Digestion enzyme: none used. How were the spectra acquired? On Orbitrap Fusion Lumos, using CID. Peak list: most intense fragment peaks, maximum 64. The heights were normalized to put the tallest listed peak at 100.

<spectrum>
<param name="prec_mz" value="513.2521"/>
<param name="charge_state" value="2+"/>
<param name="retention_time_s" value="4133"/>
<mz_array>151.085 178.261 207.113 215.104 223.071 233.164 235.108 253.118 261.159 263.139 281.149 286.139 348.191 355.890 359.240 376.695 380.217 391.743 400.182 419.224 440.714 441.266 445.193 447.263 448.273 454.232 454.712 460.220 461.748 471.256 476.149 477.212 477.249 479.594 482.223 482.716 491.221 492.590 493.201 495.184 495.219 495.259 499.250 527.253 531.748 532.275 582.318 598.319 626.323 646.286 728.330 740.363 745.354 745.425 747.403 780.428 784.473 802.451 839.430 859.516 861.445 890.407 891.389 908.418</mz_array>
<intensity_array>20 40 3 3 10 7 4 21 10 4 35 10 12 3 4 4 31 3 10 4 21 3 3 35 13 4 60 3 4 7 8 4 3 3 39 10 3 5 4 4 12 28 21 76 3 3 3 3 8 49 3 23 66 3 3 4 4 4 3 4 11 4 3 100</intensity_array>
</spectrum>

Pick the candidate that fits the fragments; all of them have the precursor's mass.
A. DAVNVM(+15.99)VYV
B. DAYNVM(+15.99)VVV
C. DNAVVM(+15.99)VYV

Answer: A
The b and y ion matches total 12 for A, 2 for B and 9 for C.

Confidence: 0.99
Fragment matches: 281.15 [y2], 380.22 [y3], 527.25 [y4], 626.32 [y5], 740.36 [y6], 839.43 [y7], 286.14 [b3], 400.18 [b4], 499.25 [b5], 646.29 [b6], 745.35 [b7], 908.42 [b8], 263.14 [y2-H2O], 482.22 [b5-NH3], 728.33 [b7-NH3], 890.41 [b8-H2O], 891.39 [b8-NH3], 471.26 [a5], 460.22 [VNVM(+15.99) internal]